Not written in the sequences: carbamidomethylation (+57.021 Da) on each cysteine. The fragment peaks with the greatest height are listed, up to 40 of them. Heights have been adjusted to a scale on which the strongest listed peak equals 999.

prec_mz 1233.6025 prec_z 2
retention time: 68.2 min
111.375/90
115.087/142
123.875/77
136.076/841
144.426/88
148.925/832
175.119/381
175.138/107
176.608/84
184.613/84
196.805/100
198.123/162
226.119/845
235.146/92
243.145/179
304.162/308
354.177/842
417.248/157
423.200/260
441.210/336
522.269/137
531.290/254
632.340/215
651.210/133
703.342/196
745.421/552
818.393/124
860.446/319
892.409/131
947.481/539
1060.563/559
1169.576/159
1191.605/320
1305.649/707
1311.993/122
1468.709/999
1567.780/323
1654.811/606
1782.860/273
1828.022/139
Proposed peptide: [-17.0265]-QIAYPQQSVYNMLSDLTNIER 0.99
Mass error: +0.3 ppm
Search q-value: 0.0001
Precursor neutral mass: 2465.190 Da
Residues the ladder does not order: Q1-Q6
Ion assignments: immonium Y (136.076) | y1+ (175.119) | PQ-CO internal (198.123) | PQ internal (226.119) | y2+ (304.162) | PQQ internal (354.177) | y3+ (417.248) | b4-H2O+ (441.210) | y4+ (531.290) | y5+ (632.340) | PQQSVY internal (703.342) | y6+ (745.421) | y7+ (860.446) | y8+ (947.481) | y9+ (1060.563) | y20-NH3++ (1169.576) | y10+ (1191.605) | y11+ (1305.649) | y12+ (1468.709) | y13+ (1567.780) | y14+ (1654.811) | y15+ (1782.860)

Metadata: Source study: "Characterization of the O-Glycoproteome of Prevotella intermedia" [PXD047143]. Origin (species): Prevotella intermedia ATCC 25611 = DSM 20706. Sample conditions: strain: ATCC 25611. Protease used: trypsin. Spectrometer: Orbitrap Fusion Lumos.